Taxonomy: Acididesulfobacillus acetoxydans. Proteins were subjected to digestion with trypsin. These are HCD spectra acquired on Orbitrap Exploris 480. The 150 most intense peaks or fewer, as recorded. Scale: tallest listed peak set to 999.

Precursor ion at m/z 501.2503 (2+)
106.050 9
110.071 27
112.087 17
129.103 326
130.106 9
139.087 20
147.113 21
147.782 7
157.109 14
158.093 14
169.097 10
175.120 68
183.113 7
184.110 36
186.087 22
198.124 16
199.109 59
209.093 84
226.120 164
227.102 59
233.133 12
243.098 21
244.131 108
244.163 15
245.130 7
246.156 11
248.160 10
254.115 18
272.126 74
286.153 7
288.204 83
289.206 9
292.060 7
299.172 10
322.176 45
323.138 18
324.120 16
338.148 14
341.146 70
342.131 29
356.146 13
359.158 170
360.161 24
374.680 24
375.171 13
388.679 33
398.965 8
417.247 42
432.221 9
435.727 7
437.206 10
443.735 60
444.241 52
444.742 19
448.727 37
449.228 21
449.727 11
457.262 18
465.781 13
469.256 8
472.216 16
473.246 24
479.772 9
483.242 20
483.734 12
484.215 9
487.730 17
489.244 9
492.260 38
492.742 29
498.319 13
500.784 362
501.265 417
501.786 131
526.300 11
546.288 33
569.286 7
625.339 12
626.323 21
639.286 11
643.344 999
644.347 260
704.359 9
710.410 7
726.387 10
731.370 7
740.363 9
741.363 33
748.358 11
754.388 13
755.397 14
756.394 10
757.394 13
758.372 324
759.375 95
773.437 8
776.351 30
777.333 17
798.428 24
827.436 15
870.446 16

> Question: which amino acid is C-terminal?
Residue: arginine (R).

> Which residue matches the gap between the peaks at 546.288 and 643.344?
That is a gap of 97.056, so it matches proline (P) (residue mass 97.053).

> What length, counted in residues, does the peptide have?
Residue count: 8.

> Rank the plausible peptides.
DKDPEELR, 0.99

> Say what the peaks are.
112.087  R-NH3 immonium
157.109  y1-H2O
158.093  y1-NH3
175.120  y1
226.120  b2-H2O
227.102  b2-NH3
244.131  b2
288.204  y2
289.206  y2 isotope
322.176  y5^2+
341.146  b3-H2O
342.131  b3-NH3
356.146  internal PEE
359.158  b3
360.161  b3 isotope
417.247  y3
443.735  y7^2+
444.241  y7^2+ isotope
444.742  y7^2+ 2nd isotope
492.742  parent-NH3^2+
546.288  y4
625.339  y5-H2O
626.323  y5-NH3
643.344  y5
644.347  y5 isotope
740.363  y6-H2O
758.372  y6
759.375  y6 isotope

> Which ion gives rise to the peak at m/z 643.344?
The peak at m/z 643.344 belongs to y5, i.e. the last 5 residues (PEELR), charge 1+.

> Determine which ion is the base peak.
m/z 643.344, ion y5, the last 5 residues (PEELR), charge 1+.